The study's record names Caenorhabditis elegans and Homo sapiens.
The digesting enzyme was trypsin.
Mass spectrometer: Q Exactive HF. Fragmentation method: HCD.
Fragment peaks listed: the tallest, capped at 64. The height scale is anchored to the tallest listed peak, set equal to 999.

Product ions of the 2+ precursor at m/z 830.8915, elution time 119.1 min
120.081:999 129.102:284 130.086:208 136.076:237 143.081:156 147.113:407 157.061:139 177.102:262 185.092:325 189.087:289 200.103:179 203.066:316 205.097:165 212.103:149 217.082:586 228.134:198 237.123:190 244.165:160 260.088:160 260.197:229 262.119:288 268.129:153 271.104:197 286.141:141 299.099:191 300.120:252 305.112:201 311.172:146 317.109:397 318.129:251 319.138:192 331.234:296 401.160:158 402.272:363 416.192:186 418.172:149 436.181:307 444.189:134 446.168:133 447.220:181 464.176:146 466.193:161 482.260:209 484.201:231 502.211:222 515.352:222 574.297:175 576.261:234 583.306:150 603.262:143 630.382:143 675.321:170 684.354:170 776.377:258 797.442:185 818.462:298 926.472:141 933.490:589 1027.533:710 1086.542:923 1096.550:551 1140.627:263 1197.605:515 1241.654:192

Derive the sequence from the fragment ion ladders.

Precursor record: m/z 830.8915 | charge 2+ | neutral mass 1659.768 Da.

y series | from C-terminus | start H2O + H+ (19.018):
y1 147.113: +128.095 = K
y2 260.197: +113.084 = L/I
y3 331.234: +71.037 = A
y4 402.272: +71.038 = A
y5 515.352: +113.080 = L/I
y6 630.382: +115.030 = D
y8 818.462: +188.080 = a gap that fits G + M, or S + T (order open)
y9 933.490: +115.028 = D
y10 1096.550: +163.060 = Y
y11 1197.605: +101.055 = T
From: last y ion; to: whole peptide (MH+); difference: 463.17 = an unread stretch

Stepping through the b ions from the N-terminus, beginning from a proton (1.007):
b2 203.066: +202.059 = a gap that fits A + M, or D + S (order open)
b3 260.088: +57.022 = G
b4 317.109: +57.021 = G
b5 464.176: +147.067 = F

That gives <202.059>GGFTYD<188.080>DLAALK; these steps do not settle the rest. L stands for leucine or isoleucine, which have the same mass.

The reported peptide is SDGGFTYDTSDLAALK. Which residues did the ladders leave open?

202.059 = SD (calculated 202.059)
188.080 = TS (calculated 188.080)
Calculated mass 1659.763 Da; observed 1659.768 Da.

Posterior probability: 99%
Assigned peaks:
120.081 → Imm-F
129.102 → y1-18
130.086 → y1-17
136.076 → Imm-Y
147.113 → y1
203.066 → b2
260.088 → b3
260.197 → y2
262.119 → GGF internal
299.099 → b4-18
317.109 → b4
331.234 → y3
402.272 → y4
436.181 → a5
446.168 → b5-18
464.176 → b5
515.352 → y5
630.382 → y6
818.462 → y8
933.490 → y9
1096.550 → y10
1197.605 → y11
Another precursor seems to contribute: AAGFNLPNVTVEDQGK, charge 2, m/z 830.42; its peaks: b2 143.081, b3 200.103, y4 447.220, b6 574.297, y5 576.261, y7 776.377, y10 1086.542